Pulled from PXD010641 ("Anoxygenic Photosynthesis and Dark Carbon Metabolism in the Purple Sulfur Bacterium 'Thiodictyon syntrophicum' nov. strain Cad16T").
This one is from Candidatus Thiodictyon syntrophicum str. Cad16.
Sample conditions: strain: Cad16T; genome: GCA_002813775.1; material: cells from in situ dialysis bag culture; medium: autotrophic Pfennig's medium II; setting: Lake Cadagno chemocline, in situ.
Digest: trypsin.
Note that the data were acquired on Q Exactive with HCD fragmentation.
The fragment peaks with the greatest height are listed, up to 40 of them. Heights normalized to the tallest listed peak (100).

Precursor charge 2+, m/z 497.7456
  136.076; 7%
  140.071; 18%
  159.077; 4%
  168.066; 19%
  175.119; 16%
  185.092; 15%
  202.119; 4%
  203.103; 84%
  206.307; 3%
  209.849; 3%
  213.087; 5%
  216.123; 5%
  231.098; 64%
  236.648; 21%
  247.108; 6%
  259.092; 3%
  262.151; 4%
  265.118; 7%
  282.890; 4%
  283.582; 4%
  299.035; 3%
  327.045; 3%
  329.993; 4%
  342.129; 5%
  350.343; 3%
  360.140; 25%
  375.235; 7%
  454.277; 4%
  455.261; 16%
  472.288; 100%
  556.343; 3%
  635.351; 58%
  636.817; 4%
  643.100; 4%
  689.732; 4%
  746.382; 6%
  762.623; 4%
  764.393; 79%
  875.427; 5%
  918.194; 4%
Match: TEEYPLSR [99%]
PTMs: none
Formula: C43H67N11O16
Precursor error: -0.1 ppm
Matched intensity: 80%
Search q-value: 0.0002
Order not fixed by the main ion series: T1-E2
Identified fragments: 472.288 is y4+ | 203.103 is a2+ | 764.393 is y6+ | 231.098 is b2+ | 635.351 is y5+ | 360.140 is b3+ | 236.648 is y4++ | 175.119 is y1+ | 455.261 is y4-NH3+ | 136.076 is imm(Y) | 375.235 is y3+ | 746.382 is y6-H2O+ | 342.129 is b3-H2O+ | 213.087 is b2-H2O+ | 875.427 is y7-H2O+ | 262.151 is y2+ | 454.277 is y4-H2O+ | 259.092 is internal EE